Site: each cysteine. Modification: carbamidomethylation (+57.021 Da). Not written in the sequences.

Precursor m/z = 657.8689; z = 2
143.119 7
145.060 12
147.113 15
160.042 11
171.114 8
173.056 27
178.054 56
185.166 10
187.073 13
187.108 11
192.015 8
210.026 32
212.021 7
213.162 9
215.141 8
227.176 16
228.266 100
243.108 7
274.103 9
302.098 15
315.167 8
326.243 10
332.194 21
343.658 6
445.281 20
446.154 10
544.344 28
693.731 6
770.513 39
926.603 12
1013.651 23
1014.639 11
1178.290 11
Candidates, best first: {"DGESGVLIVLNAK": "secure"}
Modified residues: none; Formula: C57H99N15O20; Share of listed intensity explained: 51%; Precursor neutral mass: 1313.723 Da; Residues whose order the peaks leave open: D1-G2, N11-A12
Labelled peaks: 145.060 [a2], 147.113 [y1], 173.056 [b2], 185.166 [int(VL-CO)], 187.073 [int(GE)], 213.162 [int(VL)], 227.176 [int(LI)], 274.103 [a3], 302.098 [b3], 315.167 [y3-NH3], 326.243 [int(VLI)], 332.194 [y3], 445.281 [y4], 446.154 [b5], 544.344 [y5], 770.513 [y7], 926.603 [y9], 1013.651 [y10]

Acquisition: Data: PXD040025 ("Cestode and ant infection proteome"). The sample was obtained from Temnothorax nylanderi. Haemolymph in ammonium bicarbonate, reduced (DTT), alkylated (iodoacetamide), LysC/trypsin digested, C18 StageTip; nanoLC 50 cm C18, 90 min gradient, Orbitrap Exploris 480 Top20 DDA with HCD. Protease: trypsin. The fragmentation method was HCD.